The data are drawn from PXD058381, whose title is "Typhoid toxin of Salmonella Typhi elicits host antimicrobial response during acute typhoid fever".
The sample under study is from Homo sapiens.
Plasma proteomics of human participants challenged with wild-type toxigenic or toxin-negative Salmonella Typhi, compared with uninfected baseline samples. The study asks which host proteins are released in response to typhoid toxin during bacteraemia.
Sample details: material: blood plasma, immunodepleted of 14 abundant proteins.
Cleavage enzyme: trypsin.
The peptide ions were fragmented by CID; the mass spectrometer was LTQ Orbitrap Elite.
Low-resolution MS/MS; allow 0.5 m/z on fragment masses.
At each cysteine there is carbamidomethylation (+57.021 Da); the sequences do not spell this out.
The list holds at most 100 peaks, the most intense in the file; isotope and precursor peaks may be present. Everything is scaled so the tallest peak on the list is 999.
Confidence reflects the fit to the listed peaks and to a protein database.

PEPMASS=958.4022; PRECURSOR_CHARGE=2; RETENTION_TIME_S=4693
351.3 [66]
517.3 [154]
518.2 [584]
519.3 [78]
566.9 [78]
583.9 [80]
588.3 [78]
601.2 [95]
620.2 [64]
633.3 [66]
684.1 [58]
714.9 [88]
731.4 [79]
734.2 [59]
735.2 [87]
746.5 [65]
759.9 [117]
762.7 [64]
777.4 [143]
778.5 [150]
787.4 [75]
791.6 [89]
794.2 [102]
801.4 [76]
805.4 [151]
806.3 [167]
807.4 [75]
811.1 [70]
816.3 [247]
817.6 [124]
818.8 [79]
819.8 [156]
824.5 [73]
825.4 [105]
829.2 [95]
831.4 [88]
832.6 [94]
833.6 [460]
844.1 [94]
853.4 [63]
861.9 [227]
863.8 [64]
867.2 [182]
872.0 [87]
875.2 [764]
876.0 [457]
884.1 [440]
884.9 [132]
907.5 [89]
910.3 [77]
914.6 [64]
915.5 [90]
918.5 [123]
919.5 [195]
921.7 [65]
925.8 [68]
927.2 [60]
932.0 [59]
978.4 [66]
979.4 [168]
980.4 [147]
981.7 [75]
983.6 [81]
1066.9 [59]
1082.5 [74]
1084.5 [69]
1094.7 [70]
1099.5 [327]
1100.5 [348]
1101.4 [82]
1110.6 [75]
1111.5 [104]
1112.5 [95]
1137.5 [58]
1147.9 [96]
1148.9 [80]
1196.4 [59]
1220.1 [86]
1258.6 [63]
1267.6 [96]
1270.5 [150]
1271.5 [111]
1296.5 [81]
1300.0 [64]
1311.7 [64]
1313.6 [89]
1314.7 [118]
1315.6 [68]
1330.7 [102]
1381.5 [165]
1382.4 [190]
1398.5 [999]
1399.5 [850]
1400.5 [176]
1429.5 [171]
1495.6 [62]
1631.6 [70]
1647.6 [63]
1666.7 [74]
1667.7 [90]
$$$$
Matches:
1. MHSMNGFMYGNQPGLTM - very high
Modified residues: none; Calculated monoisotopic mass: 1914.7885 Da; Intensity explained: 38%; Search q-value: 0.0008; From protein: Ceruloplasmin (CP, P00450); Protein positions: 620-636; Organism: Homo sapiens; Measured neutral mass: 1914.790 Da; Order not shown by the fragments: M1-M4, M8-Y9, G10-N11, G14-L15, T16-M17
Fragment annotation: 518.2 [y(5)]; 519.3 [y(5) isotope]; 601.2 [b(5)]; 777.4 [a(7)]; 787.4 [b(7)-H2O]; 805.4 [b(7)]; 817.6 [y(8)]; 818.8 [y(8) isotope]; 833.6 [b(15)++]; 884.1 [b(16)++ or y(16)-H2O++]; 1082.5 [b(9)-NH3]; 1099.5 [b(9)]; 1111.5 [y(10)]; 1258.6 [y(11)]; 1270.5 [b(11)]; 1271.5 [b(11) isotope]; 1381.5 [b(12)-NH3]; 1398.5 [b(12)]; 1399.5 [b(12) isotope]; 1429.5 [y(13)]; 1495.6 [b(13)]